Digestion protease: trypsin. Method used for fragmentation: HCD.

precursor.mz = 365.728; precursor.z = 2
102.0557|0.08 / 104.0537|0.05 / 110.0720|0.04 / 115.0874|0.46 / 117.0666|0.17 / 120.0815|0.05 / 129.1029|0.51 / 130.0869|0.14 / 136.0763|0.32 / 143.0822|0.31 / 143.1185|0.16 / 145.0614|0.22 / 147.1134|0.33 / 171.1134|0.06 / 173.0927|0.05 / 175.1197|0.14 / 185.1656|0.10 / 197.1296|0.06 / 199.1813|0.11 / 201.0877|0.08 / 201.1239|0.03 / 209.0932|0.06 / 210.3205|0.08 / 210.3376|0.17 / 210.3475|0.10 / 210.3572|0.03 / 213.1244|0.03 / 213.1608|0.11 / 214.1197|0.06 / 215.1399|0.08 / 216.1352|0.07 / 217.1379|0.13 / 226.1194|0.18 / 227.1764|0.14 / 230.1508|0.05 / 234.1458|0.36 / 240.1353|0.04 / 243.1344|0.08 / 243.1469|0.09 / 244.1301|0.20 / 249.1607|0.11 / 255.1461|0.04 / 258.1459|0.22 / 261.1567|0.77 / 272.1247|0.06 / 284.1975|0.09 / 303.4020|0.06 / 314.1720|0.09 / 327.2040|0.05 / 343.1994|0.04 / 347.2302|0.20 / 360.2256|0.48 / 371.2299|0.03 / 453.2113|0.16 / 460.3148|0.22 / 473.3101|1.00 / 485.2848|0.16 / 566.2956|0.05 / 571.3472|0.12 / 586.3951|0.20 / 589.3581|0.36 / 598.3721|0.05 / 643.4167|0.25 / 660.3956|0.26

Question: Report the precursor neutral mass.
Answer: In daltons, 729.441, from (m/z − 1.00728) × 2.

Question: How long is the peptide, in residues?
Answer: 7 amino acid residues.

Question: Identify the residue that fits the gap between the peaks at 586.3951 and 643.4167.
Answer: The residue mass of glycine (G) is 57.0215, which matches the gap of 57.0216.

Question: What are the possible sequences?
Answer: SGILVNK
Probability correct: 0.99
Also possible: none in contention

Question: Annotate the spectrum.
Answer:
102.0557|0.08 [none] / 104.0537|0.05 [none] / 110.0720|0.04 [none] / 115.0874|0.46 [none] / 117.0666|0.17 [a2+] / 120.0815|0.05 [none] / 129.1029|0.51 [y1-H2O+] / 130.0869|0.14 [y1-NH3+] / 136.0763|0.32 [none] / 143.0822|0.31 [none] / 143.1185|0.16 [none] / 145.0614|0.22 [b2+] / 147.1134|0.33 [y1+] / 171.1134|0.06 [none] / 173.0927|0.05 [none] / 175.1197|0.14 [none] / 185.1656|0.10 [none] / 197.1296|0.06 [none] / 199.1813|0.11 [none] / 201.0877|0.08 [none] / 201.1239|0.03 [none] / 209.0932|0.06 [none] / 210.3205|0.08 [none] / 210.3376|0.17 [none] / 210.3475|0.10 [none] / 210.3572|0.03 [none] / 213.1244|0.03 [none] / 213.1608|0.11 [none] / 214.1197|0.06 [none] / 215.1399|0.08 [none] / 216.1352|0.07 [none] / 217.1379|0.13 [none] / 226.1194|0.18 [none] / 227.1764|0.14 [none] / 230.1508|0.05 [a3+] / 234.1458|0.36 [none] / 240.1353|0.04 [b3-H2O+] / 243.1344|0.08 [none] / 243.1469|0.09 [y2-H2O+] / 244.1301|0.20 [y2-NH3+] / 249.1607|0.11 [none] / 255.1461|0.04 [none] / 258.1459|0.22 [b3+] / 261.1567|0.77 [y2+] / 272.1247|0.06 [none] / 284.1975|0.09 [internal GIL] / 303.4020|0.06 [none] / 314.1720|0.09 [none] / 327.2040|0.05 [internal LVN] / 343.1994|0.04 [y3-NH3+] / 347.2302|0.20 [none] / 360.2256|0.48 [y3+] / 371.2299|0.03 [b4+] / 453.2113|0.16 [none] / 460.3148|0.22 [none] / 473.3101|1.00 [y4+] / 485.2848|0.16 [none] / 566.2956|0.05 [none] / 571.3472|0.12 [none] / 586.3951|0.20 [y5+] / 589.3581|0.36 [none] / 598.3721|0.05 [none] / 643.4167|0.25 [y6+] / 660.3956|0.26 [none]
Looks chimeric with: AAELLSK/2 at m/z 366.22, with b2+ 143.0822, y2+ 234.1458, b3+ 272.1247, y3+ 347.2302, y4+ 460.3148, y5+ 589.3581, y6+ 660.3956